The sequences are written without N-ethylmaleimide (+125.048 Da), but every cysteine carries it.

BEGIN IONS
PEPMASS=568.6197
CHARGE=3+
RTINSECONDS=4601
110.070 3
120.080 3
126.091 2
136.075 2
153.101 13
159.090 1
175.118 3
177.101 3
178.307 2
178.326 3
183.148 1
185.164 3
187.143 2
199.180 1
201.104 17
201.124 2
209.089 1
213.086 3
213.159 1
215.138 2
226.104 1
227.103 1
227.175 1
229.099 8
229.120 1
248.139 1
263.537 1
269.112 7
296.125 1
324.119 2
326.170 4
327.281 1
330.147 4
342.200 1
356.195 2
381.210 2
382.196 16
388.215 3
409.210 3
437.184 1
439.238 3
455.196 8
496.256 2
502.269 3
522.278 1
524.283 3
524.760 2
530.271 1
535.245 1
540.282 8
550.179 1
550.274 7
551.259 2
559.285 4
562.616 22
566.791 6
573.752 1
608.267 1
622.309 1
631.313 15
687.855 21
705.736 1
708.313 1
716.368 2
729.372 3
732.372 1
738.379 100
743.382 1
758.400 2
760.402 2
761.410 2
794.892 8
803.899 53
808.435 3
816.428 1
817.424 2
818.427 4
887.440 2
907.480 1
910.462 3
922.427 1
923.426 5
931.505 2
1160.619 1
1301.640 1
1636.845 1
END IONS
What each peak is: y1 (175.118); y6^2+ (388.215); y8^2+ (502.269); y9^2+ (566.791); y10^2+ (631.313); y11^2+ (687.855); y12^2+ (738.379); y13^2+ (803.899); b2 (229.099); b3 (330.147); y6-NH3 (758.400); y7-NH3 (887.440); y10-H2O^2+ (622.309); y12-H2O^2+ (729.372); y13-H2O^2+ (794.892); a2 (201.104); precursor-H2O^3+ (562.616); int(TL-CO) (187.143); int(EV-CO) (201.124); int(TL) (215.138); int(EV) (229.120); int(EMLR) (530.271)
ID: PMTLEEVEAEMLRR, 0.99
Formula: C71H122N20O24S2 | Monoisotopic mass: 1702.8382 Da | Bonds covered: 8 of 13

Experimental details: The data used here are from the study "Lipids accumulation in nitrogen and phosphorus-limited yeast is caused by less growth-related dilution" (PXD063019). The study's record names Yarrowia lipolytica and Rhodotorula toruloides. Sample details: strain: IFO0880; material: cells; method: label-free data-dependent acquisition, Orbitrap Fusion Lumos. Digest: trypsin. Fragmentation was carried out by HCD.